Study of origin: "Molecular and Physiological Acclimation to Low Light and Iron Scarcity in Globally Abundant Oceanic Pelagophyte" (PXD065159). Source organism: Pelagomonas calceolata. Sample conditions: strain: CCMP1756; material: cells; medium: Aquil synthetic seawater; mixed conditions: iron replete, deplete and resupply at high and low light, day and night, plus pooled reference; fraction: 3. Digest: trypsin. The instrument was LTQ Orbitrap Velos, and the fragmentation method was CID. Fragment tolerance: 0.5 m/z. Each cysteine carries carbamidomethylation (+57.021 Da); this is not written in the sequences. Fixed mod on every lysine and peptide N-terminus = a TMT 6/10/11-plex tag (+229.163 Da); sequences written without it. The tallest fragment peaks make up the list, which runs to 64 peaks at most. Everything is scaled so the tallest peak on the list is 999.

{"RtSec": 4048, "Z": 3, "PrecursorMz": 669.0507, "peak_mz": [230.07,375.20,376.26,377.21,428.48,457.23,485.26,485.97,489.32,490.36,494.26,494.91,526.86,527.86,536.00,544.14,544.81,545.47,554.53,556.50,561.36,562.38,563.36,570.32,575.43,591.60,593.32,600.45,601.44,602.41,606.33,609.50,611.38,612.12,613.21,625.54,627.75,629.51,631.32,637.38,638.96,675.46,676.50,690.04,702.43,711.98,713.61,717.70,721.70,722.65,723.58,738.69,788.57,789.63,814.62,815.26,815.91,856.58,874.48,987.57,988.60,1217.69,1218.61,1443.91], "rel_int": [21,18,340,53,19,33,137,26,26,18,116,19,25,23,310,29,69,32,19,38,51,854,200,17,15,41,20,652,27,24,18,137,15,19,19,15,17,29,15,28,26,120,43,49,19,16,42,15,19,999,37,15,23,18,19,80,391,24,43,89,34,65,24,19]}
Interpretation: VQGDGSTITEILWK
Confidence: 99%
Modifications: only the fixed ones; Monoisotopic mass: 2004.1297 Da; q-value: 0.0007; Protein match: Cation-transporting P-type ATPase N-terminal domain-containing protein (PECAL_6P04890, A0A8J2T1N8); Protein positions: 445-458; Species: Pelagomonas calceolata; Precursor neutral mass: 2004.130 Da; Residues whose order the peaks leave open: V1-Q2, G3-D4, G5-T7
Peak assignments:
376.26,y1
562.38,y2
675.46,y3
788.57,y4
457.23,b2
629.51,b4
874.48,b7
987.57,b8
494.26,b8++
544.81,b9++
1217.69,b10
609.50,b10++
1443.91,b12
722.65,b12++
815.91,b13++
485.26,b8-H2O++
536.00,b9-H2O++
600.45,b10-H2O++
713.61,b12-H2O++
377.21,y1 M+1
563.36,y2 M+1
676.50,y3 M+1
988.60,b8 M+1
1218.61,b10 M+1